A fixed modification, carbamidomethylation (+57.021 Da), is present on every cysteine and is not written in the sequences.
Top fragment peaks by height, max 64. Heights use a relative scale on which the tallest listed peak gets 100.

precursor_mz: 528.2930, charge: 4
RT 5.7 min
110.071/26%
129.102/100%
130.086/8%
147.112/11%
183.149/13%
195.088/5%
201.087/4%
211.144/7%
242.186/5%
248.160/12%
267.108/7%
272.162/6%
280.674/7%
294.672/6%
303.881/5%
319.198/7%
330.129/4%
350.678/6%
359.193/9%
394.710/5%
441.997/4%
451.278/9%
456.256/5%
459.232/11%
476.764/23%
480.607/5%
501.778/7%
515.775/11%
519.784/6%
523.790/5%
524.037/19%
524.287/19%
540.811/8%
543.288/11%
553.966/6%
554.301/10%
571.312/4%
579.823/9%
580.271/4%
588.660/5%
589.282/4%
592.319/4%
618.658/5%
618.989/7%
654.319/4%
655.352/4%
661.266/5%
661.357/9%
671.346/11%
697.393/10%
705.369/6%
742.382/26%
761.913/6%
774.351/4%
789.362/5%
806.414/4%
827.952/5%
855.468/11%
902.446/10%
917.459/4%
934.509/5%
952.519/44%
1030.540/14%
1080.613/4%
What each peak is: {"b2(2+)": 129.102, "y9": 952.519, "y7": 742.382, "imm(H)": 110.071, "y9(2+)": 476.764, "parent-NH3(4+) 13C": 524.287, "parent-NH3(4+)": 524.037, "b9": 1030.540, "int. PL-CO": 183.149, "y2": 248.160, "b9(2+)": 515.775, "y6": 671.346, "y1": 147.112, "y5": 543.288, "b8(2+)": 459.232, "y8": 855.468, "y13(2+)": 697.393, "y15(3+) 13C": 554.301, "b10(2+)": 579.823, "b4": 451.278, "y18(3+)": 661.357, "b6(2+)": 359.193, "y1-NH3": 130.086, "y10(2+)": 540.811, "y17(3+) 13C": 618.989, "int. PL": 211.144, "y3": 319.198, "int. HE": 267.108, "b6-NH3(2+)": 350.678, "y14(2+)": 761.913, "b5(2+)": 294.672, "y15(3+)": 553.966, "b13(3+)": 480.607, "y9-H2O": 934.509, "int. GH": 195.088, "b15(2+)": 827.952, "int. IK": 242.186, "y4": 456.256, "y17(3+)": 618.658, "parent-H2O(4+)": 523.790, "b7(2+)": 394.710, "b8": 917.459, "b18(3+)": 655.352, "int. EA": 201.087, "b5-NH3": 571.312, "y6-NH3": 654.319, "y10": 1080.613, "int. EAE": 330.129}
Peptide matches: {"KKGHHEAEIKPLAQSHATK": "55%", "KKGHHEAELKPLAQSHATK": "45%"}

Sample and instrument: The sample derives from Homo sapiens. Sample conditions: material: right atrium biopsy; clinical group: mitral valve regurgitation; fraction: 8. Proteins were digested with trypsin. The peptide ions were fragmented by HCD; the mass spectrometer was Q Exactive.